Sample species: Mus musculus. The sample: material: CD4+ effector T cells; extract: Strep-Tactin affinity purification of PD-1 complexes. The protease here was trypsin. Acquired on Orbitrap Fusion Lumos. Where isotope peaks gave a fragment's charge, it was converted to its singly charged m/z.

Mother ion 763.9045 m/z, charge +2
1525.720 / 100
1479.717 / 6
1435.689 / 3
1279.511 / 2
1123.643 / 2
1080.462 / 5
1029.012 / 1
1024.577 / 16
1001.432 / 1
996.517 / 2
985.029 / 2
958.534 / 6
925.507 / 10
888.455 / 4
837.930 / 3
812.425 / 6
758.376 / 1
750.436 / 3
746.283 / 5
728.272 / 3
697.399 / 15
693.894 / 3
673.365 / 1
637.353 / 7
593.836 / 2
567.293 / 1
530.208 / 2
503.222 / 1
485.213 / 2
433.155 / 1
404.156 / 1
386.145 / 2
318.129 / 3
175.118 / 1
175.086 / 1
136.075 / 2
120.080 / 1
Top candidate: GGSW(ox)VVIDPTINPR (speculative)
Peak labels:
  175.118 y1
  386.145 b4-H2O
  404.156 b4
  485.213 b5-H2O
  503.222 b5
  697.399 y6
  812.425 y7
  925.507 y8
  1024.577 y9
  1123.643 y10